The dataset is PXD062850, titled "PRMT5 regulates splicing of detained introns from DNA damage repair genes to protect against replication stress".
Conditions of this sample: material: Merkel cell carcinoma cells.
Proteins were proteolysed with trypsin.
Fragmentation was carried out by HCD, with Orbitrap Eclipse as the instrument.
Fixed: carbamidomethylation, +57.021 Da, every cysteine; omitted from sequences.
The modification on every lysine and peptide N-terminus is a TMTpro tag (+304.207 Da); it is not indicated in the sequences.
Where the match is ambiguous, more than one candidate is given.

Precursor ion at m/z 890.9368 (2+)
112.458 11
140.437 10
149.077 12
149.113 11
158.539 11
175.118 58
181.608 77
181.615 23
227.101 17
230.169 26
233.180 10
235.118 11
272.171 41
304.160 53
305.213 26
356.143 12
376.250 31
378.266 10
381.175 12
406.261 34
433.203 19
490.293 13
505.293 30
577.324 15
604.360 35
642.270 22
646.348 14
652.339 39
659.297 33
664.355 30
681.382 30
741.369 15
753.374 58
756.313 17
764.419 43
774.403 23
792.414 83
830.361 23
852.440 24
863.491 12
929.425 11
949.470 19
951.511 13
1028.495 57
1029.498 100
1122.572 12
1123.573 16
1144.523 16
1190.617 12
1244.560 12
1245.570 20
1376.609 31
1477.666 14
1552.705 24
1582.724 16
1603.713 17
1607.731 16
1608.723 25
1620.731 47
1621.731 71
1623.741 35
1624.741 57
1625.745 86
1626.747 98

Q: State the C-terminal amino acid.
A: Arginine (R)

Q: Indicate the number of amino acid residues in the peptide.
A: The peptide is 13 residues long.

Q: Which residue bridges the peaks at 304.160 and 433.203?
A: The gap comes to 129.043. The residue that fits is glutamate (E), residue mass 129.043.

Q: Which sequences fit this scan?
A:
1) TMTDVVGNPEEER - 0.99

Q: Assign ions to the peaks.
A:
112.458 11 ?
140.437 10 ?
149.077 12 ?
149.113 11 ?
158.539 11 ?
175.118 58 y1
181.608 77 ?
181.615 23 ?
227.101 17 ?
230.169 26 ?
233.180 10 ?
235.118 11 ?
272.171 41 ?
304.160 53 y2
305.213 26 tag ion
356.143 12 int. PEE
376.250 31 ?
378.266 10 a1
381.175 12 ?
406.261 34 b1
433.203 19 y3
490.293 13 ?
505.293 30 ?
577.324 15 ?
604.360 35 ?
642.270 22 y5-NH3
646.348 14 ?
652.339 39 ?
659.297 33 y5
664.355 30 ?
681.382 30 ?
741.369 15 ?
753.374 58 b4
756.313 17 y6-NH3
764.419 43 ?
774.403 23 ?
792.414 83 ?
830.361 23 y7
852.440 24 b5
863.491 12 ?
929.425 11 y8
949.470 19 ?
951.511 13 b6
1028.495 57 y9
1029.498 100 ?
1122.572 12 b8
1123.573 16 b8 13C
1144.523 16 ?
1190.617 12 ?
1244.560 12 y11
1245.570 20 ?
1376.609 31 ?
1477.666 14 ?
1552.705 24 ?
1582.724 16 ?
1603.713 17 ?
1607.731 16 ?
1608.723 25 ?
1620.731 47 ?
1621.731 71 ?
1623.741 35 ?
1624.741 57 ?
1625.745 86 ?
1626.747 98 ?
Probable co-eluting peptide: AEVPGATGGDSPHLQPAEPPGEPR (3+, m/z 890.79): y2 272.171, b2 505.293, b3 604.360, y6 652.339, y9 949.470, y11 1190.617